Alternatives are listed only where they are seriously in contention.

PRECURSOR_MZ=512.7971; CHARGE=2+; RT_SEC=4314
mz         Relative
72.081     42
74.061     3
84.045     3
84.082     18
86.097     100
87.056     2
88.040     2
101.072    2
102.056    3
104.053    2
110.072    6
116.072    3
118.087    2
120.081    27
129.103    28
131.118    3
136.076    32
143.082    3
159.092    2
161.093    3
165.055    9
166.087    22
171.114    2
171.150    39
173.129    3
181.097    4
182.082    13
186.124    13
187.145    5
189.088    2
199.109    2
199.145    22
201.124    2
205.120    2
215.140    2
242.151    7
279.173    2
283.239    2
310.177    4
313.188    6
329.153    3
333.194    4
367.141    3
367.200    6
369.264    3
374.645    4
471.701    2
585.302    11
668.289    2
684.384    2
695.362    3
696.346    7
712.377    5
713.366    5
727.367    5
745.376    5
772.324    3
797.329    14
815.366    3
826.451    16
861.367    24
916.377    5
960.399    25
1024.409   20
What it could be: {"VVLQAFGKY": 0.99}
PTMs: none
Molecular formula: C50H77N11O12
Theoretical neutral mass: 1023.5753 Da
Precursor mass error: +4.2 ppm
Matched intensity: 60%
Cleavages seen: 6 of 8
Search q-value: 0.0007
Protein match: Transmembrane protein 184B (TMEM184B, Q9Y519)
Order not shown by the fragments: A5-F6
Peak labels:
ion	m/z
immonium L/I	86.097
immonium V	72.081
a2	171.150
immonium Y	136.076
immonium F	120.081
b2	199.145
immonium K-NH3	84.082
y7	826.451
int(GK)	186.124
y1	182.082
y5	585.302
y6-NH3	696.346
int(LQ)	242.151
int(LQA)	313.188
y3	367.200
y6	713.366
int(FGK)	333.194
y2	310.177
immonium Q-NH3	84.045
immonium Q	101.072

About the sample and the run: The sample analysed here came from Homo sapiens. Recorded for this sample: extract: MHC class I immunoprecipitated peptides. The analysis was done without digesting the sample with a protease. Acquisition was done on orbitrap.